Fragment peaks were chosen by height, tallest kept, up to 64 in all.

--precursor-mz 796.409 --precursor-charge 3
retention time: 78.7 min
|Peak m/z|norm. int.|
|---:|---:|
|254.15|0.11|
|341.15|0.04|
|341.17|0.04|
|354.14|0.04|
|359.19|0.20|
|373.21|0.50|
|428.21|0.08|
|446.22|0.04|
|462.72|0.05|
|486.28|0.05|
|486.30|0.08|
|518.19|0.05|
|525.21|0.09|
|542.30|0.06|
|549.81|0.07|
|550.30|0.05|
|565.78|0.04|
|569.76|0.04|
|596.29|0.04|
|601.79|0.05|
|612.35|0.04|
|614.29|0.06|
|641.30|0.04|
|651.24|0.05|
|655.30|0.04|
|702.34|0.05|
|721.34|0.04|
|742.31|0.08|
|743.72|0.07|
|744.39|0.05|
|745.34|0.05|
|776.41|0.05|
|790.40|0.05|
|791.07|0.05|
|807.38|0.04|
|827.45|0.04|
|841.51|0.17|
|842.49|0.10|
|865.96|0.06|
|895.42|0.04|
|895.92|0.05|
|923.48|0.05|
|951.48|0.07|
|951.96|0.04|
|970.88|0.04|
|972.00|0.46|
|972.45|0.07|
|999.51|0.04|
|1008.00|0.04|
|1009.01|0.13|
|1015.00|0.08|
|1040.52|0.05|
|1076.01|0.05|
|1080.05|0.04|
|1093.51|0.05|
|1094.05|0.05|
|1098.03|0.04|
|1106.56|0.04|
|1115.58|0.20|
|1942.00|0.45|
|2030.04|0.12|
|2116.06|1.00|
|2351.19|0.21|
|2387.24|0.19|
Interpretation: GTLSSPDFHAYLQELELIPEK
P(correct): 90%
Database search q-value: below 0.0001
Species: Flavobacterium johnsoniae
Residues whose order the peaks leave open: G1-T2, P6-L12, Q13-E14, L15-L17, P19-K21
What each peak is: 373.21 (y3), 486.30 (y4), 841.51 (y7), 549.81 (y9^2), 1942.00 (y16), 1015.00 (y17^2), 2116.06 (y18), 743.72 (y19^3), 359.19 (b4), 446.22 (b5), 951.48 (b17^2), 1008.00 (b18^2), 1106.56 (y19-17^2), 254.15 (b3-18), 428.21 (b5-18), 462.72 (b9-18^2), 999.51 (b18-17^2), 790.40 (precursor-18^3)

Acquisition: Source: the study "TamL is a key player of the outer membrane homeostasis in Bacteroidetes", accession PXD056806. Organism of origin: Flavobacterium johnsoniae. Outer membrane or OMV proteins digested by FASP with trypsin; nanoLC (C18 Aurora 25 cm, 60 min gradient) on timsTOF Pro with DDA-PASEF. Conditions of this sample: medium: CYE medium. The proteins had been digested by trypsin. For these measurements the instrument was timsTOF Pro.